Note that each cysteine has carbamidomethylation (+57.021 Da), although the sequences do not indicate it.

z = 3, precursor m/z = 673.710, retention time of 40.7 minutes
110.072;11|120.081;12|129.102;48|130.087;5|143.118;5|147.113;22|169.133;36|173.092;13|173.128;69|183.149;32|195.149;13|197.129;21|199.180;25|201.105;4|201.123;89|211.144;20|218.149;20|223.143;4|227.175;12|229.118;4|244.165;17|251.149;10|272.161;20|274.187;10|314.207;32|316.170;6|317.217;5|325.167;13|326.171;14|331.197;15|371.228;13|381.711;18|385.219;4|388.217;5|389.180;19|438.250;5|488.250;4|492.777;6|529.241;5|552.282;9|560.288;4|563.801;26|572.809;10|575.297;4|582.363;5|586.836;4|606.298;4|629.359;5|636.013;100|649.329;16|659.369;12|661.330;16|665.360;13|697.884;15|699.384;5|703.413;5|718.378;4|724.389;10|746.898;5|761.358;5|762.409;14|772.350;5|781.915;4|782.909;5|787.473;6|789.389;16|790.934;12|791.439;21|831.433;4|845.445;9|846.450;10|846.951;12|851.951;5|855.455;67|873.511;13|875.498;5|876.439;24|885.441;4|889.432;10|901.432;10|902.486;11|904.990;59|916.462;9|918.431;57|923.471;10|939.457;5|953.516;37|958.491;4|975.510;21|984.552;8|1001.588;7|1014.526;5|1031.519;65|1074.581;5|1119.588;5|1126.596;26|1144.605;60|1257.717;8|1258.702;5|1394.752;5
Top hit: LPVESVHILEDKENVVAK (prob. 0.99)
PTMs: none; Intensity explained: 62%; Bond coverage: 14 of 17; Precursor neutral mass: 2018.108 Da
Ions assigned: 636.013 -> y(17)^3, 201.123 -> y(2)-NH3, 855.455 -> y(15)^2, 1031.519 -> y(9), 1144.605 -> y(10), 904.990 -> y(16)^2, 129.102 -> y(1)-H2O, 953.516 -> y(17)^2, 169.133 -> int PV-CO, 183.149 -> a(2), 563.801 -> y(10)-H2O^2, 1126.596 -> y(10)-H2O, 199.180 -> int IL-CO, 147.113 -> y(1), 197.129 -> int PV, 791.439 -> y(14)^2+i, 218.149 -> y(2), 211.144 -> b(2), 381.711 -> b(7)^2, 649.329 -> int PVESVH, 697.884 -> y(12)^2, 326.171 -> int PVE, 762.409 -> b(7), 227.175 -> int IL, 659.369 -> y(6), 790.934 -> y(14)^2, 846.951 -> y(15)-NH3^2, 902.486 -> y(8), 110.072 -> H immonium, 251.149 -> int HI, 846.450 -> y(15)-H2O^2, 572.809 -> y(10)^2, 1257.717 -> y(11), 787.473 -> y(7), 875.498 -> b(8), 851.951 -> b(15)^2, 130.087 -> y(1)-NH3, 629.359 -> y(11)^2, 317.217 -> y(3), 1394.752 -> y(12), 438.250 -> b(8)^2, 229.118 -> int VE, 781.915 -> y(14)-H2O^2

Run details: organism=Homo sapiens. The enzyme used for digestion was trypsin. Precursor fragmentation: HCD.